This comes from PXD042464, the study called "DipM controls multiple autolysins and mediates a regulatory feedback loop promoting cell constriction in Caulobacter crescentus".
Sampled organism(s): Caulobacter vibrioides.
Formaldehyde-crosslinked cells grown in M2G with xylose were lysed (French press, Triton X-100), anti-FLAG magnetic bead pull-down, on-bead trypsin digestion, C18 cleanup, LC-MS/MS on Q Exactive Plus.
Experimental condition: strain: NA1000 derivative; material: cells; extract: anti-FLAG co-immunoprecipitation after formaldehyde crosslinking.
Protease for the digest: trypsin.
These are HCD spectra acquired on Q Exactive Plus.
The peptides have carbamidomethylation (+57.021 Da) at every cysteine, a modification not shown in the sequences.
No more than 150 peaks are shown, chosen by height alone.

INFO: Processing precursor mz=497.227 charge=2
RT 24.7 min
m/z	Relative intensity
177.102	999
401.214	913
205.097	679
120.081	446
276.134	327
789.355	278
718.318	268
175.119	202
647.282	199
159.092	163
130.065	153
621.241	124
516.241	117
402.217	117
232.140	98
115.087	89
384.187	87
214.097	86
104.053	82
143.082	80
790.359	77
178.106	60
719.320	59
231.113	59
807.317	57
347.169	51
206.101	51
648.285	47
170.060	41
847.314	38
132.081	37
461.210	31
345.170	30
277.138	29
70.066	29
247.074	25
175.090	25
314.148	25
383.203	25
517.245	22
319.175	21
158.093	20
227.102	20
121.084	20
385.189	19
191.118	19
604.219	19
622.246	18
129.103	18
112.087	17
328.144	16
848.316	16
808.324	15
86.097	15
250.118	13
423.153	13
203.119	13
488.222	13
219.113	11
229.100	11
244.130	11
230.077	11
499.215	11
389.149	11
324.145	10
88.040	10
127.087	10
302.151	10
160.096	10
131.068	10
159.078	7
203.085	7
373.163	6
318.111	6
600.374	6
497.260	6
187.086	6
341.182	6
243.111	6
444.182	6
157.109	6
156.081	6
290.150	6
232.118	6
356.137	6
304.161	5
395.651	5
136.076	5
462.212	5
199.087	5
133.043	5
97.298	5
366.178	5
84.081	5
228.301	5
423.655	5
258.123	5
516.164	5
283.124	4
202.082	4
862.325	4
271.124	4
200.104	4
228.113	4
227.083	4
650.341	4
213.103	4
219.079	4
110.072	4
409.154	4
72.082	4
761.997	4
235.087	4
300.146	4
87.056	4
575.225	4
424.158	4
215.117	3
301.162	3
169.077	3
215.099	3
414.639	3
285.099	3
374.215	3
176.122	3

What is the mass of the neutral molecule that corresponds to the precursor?
Neutral mass: 992.439 Da; formula: (m/z − 1.00728) × 2.

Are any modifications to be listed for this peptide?
No, none.

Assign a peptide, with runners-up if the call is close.
1) GFAAMDPER (prob. 99%)

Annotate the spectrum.
177.102  a2
401.214  y3
205.097  b2
120.081  imm(F)
276.134  b3
789.355  y7
718.318  y6
175.119  y1
647.282  y5
516.241  y4
402.217  y3+i
115.087  int AA-CO
384.187  y3-NH3
104.053  imm(M)
143.082  int AA
790.359  y7+i
178.106  a2+i
719.320  y6+i
347.169  b4
206.101  b2+i
648.285  y5+i
277.138  b3+i
70.066  imm(P)
247.074  int MD
175.090  int AM-CO
383.203  y3-H2O
517.245  y4+i
319.175  a4
158.093  y1-NH3
227.102  int PE
121.084  imm(F)+i
385.189  y3-NH3+i
191.118  int FA-CO
112.087  imm(R-NH3)
488.222  precursor-H2O^2
219.113  int FA
499.215  y4-NH3
389.149  int AAMD
324.145  y5^2
88.040  imm(D)
203.085  int AM
318.111  int AMD
187.086  b2-H2O
157.109  y1-H2O
290.150  int FAA
304.161  y2
258.123  b3-H2O
219.079  int MD-CO
575.225  b6-H2O
176.122  y1+i

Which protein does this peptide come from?
General stress protein GsiB (CCNA_01236, A0A0H3C7G4), residues 22 to 30.

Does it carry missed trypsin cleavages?
None were missed.

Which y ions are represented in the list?
y1, y2, y3, y4, y5, y6 and y7.

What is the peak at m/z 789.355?
m/z: 789.355 | Ion: y7 | Description: the last 7 residues (AAMDPER), charge 1+